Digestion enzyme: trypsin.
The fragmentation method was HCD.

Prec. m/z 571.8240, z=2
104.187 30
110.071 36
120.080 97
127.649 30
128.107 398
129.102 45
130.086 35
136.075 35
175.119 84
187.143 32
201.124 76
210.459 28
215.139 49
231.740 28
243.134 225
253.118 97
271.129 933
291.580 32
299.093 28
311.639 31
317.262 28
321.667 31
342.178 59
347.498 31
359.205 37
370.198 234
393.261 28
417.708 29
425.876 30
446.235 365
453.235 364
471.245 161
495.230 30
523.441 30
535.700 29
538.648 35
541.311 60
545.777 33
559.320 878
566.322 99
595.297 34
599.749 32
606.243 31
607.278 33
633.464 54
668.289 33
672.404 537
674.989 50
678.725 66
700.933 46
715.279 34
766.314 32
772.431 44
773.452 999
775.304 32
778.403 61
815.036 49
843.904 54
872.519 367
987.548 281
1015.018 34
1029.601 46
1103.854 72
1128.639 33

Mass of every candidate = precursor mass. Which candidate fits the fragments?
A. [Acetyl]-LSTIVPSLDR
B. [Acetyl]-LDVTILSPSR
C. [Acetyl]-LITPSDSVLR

B; [Acetyl]-LDVTILSPSR. b and y ions matched in the spectrum: 3 for A, 11 for B and 2 for C.

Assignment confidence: very high, 99%
Identified fragments: a1 (128.107) | y1 (175.119) | internal TI-CO (187.143) | internal VT (201.124) | internal TI (215.139) | a2 (243.134) | b2-H2O (253.118) | b2 (271.129) | y3-NH3 (342.178) | y3 (359.205) | b3 (370.198) | y4 (446.235) | b4-H2O (453.235) | b4 (471.245) | y5-H2O (541.311) | y5 (559.320) | b5-H2O (566.322) | y6 (672.404) | y7 (773.452) | y8 (872.519) | y9 (987.548)